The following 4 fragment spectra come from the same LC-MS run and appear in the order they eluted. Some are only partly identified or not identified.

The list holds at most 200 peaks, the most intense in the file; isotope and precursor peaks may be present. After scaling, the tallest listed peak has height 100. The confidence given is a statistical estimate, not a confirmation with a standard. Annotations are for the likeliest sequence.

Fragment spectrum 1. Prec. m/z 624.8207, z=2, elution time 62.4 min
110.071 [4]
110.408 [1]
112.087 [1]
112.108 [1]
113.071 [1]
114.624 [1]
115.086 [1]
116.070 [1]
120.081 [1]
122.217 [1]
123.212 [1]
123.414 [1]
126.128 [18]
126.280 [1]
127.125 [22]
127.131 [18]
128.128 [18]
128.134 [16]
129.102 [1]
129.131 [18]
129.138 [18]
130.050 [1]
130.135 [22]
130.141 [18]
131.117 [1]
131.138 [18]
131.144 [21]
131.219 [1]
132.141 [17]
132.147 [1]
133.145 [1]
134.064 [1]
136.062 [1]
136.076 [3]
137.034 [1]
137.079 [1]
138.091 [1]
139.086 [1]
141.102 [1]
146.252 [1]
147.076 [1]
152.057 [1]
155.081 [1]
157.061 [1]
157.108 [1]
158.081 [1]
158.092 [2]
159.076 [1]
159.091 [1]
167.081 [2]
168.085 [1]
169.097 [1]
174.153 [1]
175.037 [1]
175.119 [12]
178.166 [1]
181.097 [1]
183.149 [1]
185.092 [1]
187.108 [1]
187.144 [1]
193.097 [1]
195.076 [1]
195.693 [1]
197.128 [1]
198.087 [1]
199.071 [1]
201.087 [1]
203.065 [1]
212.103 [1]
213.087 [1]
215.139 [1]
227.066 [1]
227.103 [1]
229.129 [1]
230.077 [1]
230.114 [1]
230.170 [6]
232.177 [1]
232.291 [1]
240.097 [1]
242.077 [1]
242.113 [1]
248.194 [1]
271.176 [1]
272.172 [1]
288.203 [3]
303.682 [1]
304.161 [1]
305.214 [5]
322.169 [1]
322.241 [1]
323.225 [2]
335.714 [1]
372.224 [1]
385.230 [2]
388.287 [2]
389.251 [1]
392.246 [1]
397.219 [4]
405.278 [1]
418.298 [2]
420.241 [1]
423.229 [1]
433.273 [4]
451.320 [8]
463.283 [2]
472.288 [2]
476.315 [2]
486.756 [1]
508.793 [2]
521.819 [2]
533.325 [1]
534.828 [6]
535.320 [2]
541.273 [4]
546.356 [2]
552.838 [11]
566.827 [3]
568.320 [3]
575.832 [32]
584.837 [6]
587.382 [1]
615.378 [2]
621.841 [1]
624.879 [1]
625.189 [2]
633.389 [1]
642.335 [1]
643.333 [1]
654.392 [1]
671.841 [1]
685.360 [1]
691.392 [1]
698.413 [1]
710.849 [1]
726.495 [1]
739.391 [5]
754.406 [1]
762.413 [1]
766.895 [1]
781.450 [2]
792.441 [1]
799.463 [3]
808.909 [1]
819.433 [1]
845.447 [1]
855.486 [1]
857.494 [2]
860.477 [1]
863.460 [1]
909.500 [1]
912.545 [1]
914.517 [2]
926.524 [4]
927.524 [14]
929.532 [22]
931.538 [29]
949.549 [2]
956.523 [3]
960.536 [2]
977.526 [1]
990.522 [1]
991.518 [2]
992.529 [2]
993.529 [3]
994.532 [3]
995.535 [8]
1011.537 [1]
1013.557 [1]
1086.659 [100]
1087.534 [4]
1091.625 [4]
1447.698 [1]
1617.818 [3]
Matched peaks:
* 175.119 = y1 +R
* 288.203 = y2 +L
* 389.251 = y3 +T
* 433.273 = b1 +[+304.2071]-Q
* 546.356 = b2 +L
* 157.108 = y1-18
* 158.092 = y1-17
* 271.176 = y2-17
* 372.224 = y3-17
* 472.288 = y4-64
* 615.378 = b3-98
* 762.413 = b4-98
* 863.460 = b5-98
* 405.278 = a1
* 685.360 = a3
* 575.832 = prec-98^2+
* 112.087 = imm R-17
* 305.214 = cleaved tag
* 126.128 = reporter ion
* 127.125 = reporter ion
* 127.131 = reporter ion
* 128.128 = reporter ion
* 128.134 = reporter ion
* 129.131 = reporter ion
* 129.138 = reporter ion
* 130.135 = reporter ion
* 130.141 = reporter ion
* 131.138 = reporter ion
* 131.144 = reporter ion
* 132.141 = reporter ion
* 132.147 = reporter ion
* 133.145 = reporter ion
Suggested sequence: [+304.2071]-QLS[+79.9663]M[+15.9949]TLR
Assignment confidence: firm, 98%
Species: Mus musculus
Observed mass: 1247.627 Da
Order not fixed by the main ion series: S3-M4

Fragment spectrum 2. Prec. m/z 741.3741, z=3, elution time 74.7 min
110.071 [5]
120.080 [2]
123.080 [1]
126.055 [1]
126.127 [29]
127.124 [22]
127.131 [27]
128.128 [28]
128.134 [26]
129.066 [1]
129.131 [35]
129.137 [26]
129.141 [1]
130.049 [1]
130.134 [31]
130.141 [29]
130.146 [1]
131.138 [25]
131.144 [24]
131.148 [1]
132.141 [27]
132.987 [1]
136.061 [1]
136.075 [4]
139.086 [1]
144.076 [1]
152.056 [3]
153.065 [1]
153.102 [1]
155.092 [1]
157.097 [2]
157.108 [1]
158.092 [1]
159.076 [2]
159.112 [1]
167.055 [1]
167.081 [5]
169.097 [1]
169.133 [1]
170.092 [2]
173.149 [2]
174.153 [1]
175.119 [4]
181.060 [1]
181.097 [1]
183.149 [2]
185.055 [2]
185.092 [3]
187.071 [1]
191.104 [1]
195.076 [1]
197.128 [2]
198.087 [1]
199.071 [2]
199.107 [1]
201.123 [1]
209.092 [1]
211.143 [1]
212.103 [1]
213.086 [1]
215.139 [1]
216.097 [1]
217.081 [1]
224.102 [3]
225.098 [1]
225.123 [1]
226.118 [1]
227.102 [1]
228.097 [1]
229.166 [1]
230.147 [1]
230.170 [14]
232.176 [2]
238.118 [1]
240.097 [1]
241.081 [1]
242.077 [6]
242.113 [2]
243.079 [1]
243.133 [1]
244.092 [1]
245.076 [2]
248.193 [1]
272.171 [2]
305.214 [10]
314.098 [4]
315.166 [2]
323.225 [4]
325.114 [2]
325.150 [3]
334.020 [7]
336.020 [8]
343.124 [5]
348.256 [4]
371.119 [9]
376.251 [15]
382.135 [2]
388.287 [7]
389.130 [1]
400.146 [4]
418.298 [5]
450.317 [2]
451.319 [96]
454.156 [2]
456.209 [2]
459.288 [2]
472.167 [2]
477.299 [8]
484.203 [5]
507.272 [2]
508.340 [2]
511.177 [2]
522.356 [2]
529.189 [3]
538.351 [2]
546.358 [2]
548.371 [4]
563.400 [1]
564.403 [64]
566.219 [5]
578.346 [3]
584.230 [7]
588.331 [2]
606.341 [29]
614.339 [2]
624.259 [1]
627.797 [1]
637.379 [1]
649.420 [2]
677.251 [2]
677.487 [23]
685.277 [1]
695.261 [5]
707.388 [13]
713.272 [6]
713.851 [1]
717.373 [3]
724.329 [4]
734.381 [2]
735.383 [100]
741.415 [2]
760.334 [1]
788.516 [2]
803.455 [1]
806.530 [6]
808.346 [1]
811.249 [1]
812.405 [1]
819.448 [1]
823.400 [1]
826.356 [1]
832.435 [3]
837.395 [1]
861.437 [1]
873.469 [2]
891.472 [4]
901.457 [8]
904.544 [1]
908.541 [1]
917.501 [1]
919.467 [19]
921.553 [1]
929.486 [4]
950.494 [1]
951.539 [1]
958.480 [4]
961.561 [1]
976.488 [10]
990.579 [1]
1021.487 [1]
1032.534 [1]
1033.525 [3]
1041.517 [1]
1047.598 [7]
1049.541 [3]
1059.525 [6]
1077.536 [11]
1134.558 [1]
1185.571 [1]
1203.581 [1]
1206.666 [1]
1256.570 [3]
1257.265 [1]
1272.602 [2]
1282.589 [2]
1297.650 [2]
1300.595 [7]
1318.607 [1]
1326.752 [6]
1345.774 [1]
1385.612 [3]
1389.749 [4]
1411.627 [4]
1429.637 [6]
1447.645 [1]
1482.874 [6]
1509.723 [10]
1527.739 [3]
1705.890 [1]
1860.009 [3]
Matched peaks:
* 451.319 = y1 +K[+304.2071]
* 564.403 = y2 +I
* 677.487 = y3 +L
* 806.530 = y4 +E
* 921.553 = y5 +D
* 376.251 = b1 +[+304.2071]-A
* 477.299 = b2 +T
* 606.341 = b3 +E
* 735.383 = b4 +E
* 832.435 = b5 +P
* 919.467 = b6 +S
* 976.488 = b7 +G
* 1077.536 = b8 +T
* 1134.558 = b9 +G
* 788.516 = y4-18
* 990.579 = y6-98
* 1047.598 = y7-98
* 1389.749 = y11-98
* 459.288 = b2-18
* 588.331 = b3-18
* 717.373 = b4-18
* 901.457 = b6-18
* 958.480 = b7-18
* 1059.525 = b8-18
* 1203.581 = b10-98
* 1318.607 = b11-98
* 1447.645 = b12-98
* 348.256 = a1
* 578.346 = a3
* 707.388 = a4
* 891.472 = a6
* 1049.541 = a8
* 157.097 = int. PS-28
* 159.076 = int. GT
* 167.081 = int. PS-18
* 185.092 = int. PS
* 198.087 = int. GTG-18
* 199.107 = int. EP-28
* 209.092 = int. EP-18
* 215.139 = int. EL-28
* 216.097 = int. GTG
* 217.081 = int. DE-28
* 224.102 = int. PSG-18
* 225.123 = int. EL-18
* 227.102 = int. EP
* 242.113 = int. PSG
* 243.133 = int. EL
* 245.076 = int. DE
* 305.214 = cleaved tag
* 126.127 = reporter ion
* 127.124 = reporter ion
* 127.131 = reporter ion
* 128.128 = reporter ion
* 128.134 = reporter ion
* 129.131 = reporter ion
* 129.137 = reporter ion
* 129.141 = reporter ion
* 130.134 = reporter ion
* 130.141 = reporter ion
* 130.146 = reporter ion
* 131.138 = reporter ion
* 131.144 = reporter ion
* 131.148 = reporter ion
* 132.141 = reporter ion
Suggested sequence: [+304.2071]-ATEEPSGTGS[+79.9663]DELIK[+304.2071]
Assignment confidence: firm, 98%
Species: Mus musculus
Observed mass: 2221.100 Da
Order not fixed by the main ion series: none

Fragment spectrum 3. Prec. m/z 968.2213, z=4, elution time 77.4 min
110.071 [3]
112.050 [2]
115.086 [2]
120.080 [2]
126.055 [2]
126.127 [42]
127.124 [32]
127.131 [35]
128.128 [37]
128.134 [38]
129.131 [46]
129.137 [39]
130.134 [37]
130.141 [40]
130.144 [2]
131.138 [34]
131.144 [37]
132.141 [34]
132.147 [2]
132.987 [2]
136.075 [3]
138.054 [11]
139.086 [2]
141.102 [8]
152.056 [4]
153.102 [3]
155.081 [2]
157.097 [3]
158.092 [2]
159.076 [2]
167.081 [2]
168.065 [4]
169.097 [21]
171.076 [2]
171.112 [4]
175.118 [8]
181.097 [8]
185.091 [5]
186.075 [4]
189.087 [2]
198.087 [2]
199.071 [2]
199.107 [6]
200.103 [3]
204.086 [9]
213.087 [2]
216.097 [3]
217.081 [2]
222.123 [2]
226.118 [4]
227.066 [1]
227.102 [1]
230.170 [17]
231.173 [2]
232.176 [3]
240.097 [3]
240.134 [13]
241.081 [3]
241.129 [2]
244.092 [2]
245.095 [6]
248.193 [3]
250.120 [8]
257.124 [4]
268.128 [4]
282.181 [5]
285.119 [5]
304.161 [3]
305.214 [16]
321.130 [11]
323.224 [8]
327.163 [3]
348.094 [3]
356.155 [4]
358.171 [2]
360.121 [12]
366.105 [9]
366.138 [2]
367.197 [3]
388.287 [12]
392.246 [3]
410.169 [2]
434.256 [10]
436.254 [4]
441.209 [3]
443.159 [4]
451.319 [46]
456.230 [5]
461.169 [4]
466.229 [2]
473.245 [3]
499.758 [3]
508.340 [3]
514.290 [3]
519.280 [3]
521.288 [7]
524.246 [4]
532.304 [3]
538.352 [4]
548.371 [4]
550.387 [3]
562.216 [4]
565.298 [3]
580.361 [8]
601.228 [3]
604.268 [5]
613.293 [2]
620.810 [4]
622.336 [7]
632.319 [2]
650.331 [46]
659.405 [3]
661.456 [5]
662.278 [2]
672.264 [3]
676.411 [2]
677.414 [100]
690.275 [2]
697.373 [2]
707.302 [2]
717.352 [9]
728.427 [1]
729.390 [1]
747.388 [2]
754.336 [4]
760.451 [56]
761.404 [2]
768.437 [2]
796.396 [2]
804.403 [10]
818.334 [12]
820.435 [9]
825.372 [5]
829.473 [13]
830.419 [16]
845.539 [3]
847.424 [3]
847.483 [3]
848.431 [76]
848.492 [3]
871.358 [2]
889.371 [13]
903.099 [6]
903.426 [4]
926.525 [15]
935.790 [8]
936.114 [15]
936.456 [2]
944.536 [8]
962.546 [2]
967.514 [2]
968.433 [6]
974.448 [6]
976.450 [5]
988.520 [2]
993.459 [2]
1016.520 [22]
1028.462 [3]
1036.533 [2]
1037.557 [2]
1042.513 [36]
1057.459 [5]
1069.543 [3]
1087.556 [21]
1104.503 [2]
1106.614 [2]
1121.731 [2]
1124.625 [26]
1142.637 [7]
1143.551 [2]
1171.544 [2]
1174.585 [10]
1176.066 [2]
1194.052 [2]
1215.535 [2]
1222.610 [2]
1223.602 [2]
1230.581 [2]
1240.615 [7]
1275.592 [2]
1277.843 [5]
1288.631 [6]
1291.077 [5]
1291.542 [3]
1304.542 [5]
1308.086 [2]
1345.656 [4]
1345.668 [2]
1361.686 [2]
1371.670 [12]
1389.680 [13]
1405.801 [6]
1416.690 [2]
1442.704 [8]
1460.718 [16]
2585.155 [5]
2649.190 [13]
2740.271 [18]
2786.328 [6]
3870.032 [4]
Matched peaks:
* 451.319 = y1 +K[+304.2071]
* 580.361 = y2 +E
* 677.414 = y3 +P
* 1042.513 = y6 +PST[+79.9663]
* 1143.551 = y7 +T
* 1240.615 = y8 +P
* 620.810 = y8^2+
* 761.404 = y11^2+ +PAL
* 434.256 = b1 +[+304.2071]-E
* 521.288 = b2 +S
* 650.331 = b3 +E
* 747.388 = b4 +P
* 848.431 = b5 +T
* 1016.520 = b7 +PA
* 1087.556 = b8 +A
* 1174.585 = b9 +S
* 1288.631 = b10 +N
* 1389.680 = b11 +T
* 1460.718 = b12 +A
* 659.405 = y3-18
* 760.451 = y4-98
* 847.483 = y5-98
* 944.536 = y6-98
* 1142.637 = y8-98
* 1222.610 = y8-18
* 632.319 = b3-18
* 830.419 = b5-18
* 1069.543 = b8-18
* 1371.670 = b11-18
* 1442.704 = b12-18
* 622.336 = a3
* 820.435 = a5
* 988.520 = a7
* 1361.686 = a11
* 141.102 = int. PA-28
* 157.097 = int. PS-28
* 159.076 = int. AS
* 167.081 = int. PS-18
* 169.097 = int. PA
* 171.112 = int. PT-28
* 181.097 = int. PT-18
* 185.091 = int. PS
* 189.087 = int. SE-28
* 198.087 = int. NT-18
* 199.071 = int. SE-18
* 199.107 = int. PT
* 200.103 = int. AQ
* 216.097 = int. NT
* 217.081 = int. SE
* 227.102 = int. EP
* 240.134 = int. PAA
* 245.095 = int. PM[+15.9949]
* 257.124 = int. GAQ
* 282.181 = int. PAL
* 327.163 = int. PAAS
* 348.094 = int. PST[+79.9663]-18
* 358.171 = int. TGAQ
* 360.121 = int. PM[+15.9949]D
* 366.105 = int. PST[+79.9663]
* 367.197 = int. PTPA
* 441.209 = int. PAASN
* 461.169 = int. PM[+15.9949]DT
* 562.216 = int. PM[+15.9949]DTT
* 305.214 = cleaved tag
* 126.127 = reporter ion
* 127.124 = reporter ion
* 127.131 = reporter ion
* 128.128 = reporter ion
* 128.134 = reporter ion
* 129.131 = reporter ion
* 129.137 = reporter ion
* 130.134 = reporter ion
* 130.141 = reporter ion
* 130.144 = reporter ion
* 131.138 = reporter ion
* 131.144 = reporter ion
* 132.141 = reporter ion
* 132.147 = reporter ion
* 848.492 = y5-98 isotope
Suggested sequence: [+304.2071]-ESEPTPAASNTAPM[+15.9949]DTTGAQAPALPTPST[+79.9663]PEK[+304.2071]
Assignment confidence: firm, 98%
Species: Mus musculus
Observed mass: 3868.856 Da
Order not fixed by the main ion series: P6-A7, P13-A21, P22-L24, P27-T29

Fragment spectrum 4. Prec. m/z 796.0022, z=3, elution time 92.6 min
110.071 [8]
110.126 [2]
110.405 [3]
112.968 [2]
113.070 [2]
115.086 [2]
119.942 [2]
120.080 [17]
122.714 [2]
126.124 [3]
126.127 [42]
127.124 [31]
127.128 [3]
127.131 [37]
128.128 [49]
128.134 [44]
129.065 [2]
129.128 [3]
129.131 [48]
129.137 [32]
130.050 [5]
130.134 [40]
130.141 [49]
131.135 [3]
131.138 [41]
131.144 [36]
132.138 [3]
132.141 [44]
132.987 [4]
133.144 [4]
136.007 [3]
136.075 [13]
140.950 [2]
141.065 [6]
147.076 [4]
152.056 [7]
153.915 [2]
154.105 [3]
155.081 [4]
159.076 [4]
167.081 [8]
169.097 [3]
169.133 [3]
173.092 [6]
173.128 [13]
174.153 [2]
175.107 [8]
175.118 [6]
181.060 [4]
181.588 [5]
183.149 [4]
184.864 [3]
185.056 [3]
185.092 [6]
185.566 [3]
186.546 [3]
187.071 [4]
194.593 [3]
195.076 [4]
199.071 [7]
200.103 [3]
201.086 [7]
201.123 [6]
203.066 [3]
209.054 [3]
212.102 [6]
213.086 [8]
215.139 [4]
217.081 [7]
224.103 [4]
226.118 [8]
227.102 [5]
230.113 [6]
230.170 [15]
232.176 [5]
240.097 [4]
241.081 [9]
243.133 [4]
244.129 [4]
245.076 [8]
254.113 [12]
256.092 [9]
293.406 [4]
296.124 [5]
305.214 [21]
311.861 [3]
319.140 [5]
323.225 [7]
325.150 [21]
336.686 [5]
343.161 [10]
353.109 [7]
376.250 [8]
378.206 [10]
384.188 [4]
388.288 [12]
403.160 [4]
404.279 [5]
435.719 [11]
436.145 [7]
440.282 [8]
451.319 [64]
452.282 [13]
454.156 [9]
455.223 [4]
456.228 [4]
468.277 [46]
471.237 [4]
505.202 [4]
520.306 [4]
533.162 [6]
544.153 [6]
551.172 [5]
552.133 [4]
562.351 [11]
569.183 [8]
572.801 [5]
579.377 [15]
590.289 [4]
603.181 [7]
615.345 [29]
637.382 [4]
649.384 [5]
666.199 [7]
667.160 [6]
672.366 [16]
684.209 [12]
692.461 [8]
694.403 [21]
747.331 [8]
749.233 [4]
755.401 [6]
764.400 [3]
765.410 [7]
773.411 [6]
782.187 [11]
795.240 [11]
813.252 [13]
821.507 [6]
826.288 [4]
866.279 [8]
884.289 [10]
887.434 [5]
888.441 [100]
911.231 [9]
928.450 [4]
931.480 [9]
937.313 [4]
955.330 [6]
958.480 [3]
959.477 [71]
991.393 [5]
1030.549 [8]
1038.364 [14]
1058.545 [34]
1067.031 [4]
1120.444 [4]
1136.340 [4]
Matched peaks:
* 175.107 = y2 +VG
* 468.277 = b1 +[+304.2071]-Y
* 615.345 = b2 +F
* 672.366 = b3 +G
* 773.411 = b4 +T
* 888.441 = b5 +D
* 959.477 = b6 +A
* 1058.545 = b7 +V
* 755.401 = b4-18
* 440.282 = a1
* 931.480 = a6
* 1030.549 = a7
* 226.118 = int. AAT-18
* 244.129 = int. AAT
* 552.133 = int. PDGS[+79.9663]D
* 667.160 = int. PDGS[+79.9663]DD
* 120.080 = imm F
* 136.075 = imm Y
* 305.214 = cleaved tag
* 126.124 = reporter ion
* 126.127 = reporter ion
* 127.124 = reporter ion
* 127.128 = reporter ion
* 127.131 = reporter ion
* 128.128 = reporter ion
* 128.134 = reporter ion
* 129.128 = reporter ion
* 129.131 = reporter ion
* 129.137 = reporter ion
* 130.134 = reporter ion
* 130.141 = reporter ion
* 131.135 = reporter ion
* 131.138 = reporter ion
* 131.144 = reporter ion
* 132.138 = reporter ion
* 132.141 = reporter ion
* 133.144 = reporter ion
Suggested sequence: [+304.2071]-YFGTDAVPDGS[+79.9663]DDDEAATVG
Assignment confidence: tentative, 60%
Next best: [+304.2071]-YFGTDAVPDGSDDDEAAT[+79.9663]VG (speculative, 25%)
Species: Mus musculus
Observed mass: 2384.985 Da

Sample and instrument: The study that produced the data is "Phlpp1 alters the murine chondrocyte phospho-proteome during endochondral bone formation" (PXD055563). Species sampled: Mus musculus. Sample details: material: chondrocytes; extract: phosphopeptide enriched (Fe-NTA); fraction: 11. The digesting enzyme was trypsin. These spectra were measured on Orbitrap Fusion Lumos.